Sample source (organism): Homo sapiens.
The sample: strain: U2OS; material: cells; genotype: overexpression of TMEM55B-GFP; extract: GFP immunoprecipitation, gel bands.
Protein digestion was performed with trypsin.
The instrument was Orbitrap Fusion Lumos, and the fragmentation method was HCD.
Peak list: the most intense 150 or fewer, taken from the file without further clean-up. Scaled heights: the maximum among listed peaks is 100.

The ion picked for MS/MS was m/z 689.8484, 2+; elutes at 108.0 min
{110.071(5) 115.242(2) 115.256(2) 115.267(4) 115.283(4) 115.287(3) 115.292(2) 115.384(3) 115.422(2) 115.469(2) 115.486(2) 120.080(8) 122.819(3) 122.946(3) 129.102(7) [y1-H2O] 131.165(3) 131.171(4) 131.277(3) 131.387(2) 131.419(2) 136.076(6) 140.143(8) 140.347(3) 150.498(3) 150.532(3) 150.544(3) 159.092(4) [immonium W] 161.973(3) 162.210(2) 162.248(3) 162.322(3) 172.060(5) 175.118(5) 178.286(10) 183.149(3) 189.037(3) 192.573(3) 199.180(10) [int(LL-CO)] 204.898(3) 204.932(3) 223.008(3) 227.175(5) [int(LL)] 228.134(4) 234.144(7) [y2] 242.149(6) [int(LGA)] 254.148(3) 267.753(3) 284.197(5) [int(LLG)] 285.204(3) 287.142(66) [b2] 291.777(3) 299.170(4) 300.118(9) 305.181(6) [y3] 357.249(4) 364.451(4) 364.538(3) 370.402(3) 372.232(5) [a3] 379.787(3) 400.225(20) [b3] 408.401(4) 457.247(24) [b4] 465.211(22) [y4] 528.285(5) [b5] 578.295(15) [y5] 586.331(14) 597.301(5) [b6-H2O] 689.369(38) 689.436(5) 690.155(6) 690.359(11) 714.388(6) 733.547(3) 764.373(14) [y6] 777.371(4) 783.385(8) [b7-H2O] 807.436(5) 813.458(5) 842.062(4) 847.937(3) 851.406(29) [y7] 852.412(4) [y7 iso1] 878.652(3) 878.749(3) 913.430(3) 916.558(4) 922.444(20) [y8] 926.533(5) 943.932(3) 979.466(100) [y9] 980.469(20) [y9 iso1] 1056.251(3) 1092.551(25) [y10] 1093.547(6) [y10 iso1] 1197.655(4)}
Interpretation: [Acetyl]-MLLGASWLC[Carbamidomethyl]ASK 0.99
Mods: acetylation on the N-terminus and carbamidomethylation on C9; Chemical formula: C61H99N15O17S2; Monoisotopic mass: 1377.6785 Da; Explained intensity: 58%; Backbone bonds with an ion: 9 of 11; Protein match: E3 ubiquitin-protein ligase SH3RF3 (SH3RF3, Q8TEJ3); Precursor neutral mass: 1377.682 Da; Order not shown by the fragments: M1-L2, S11-K12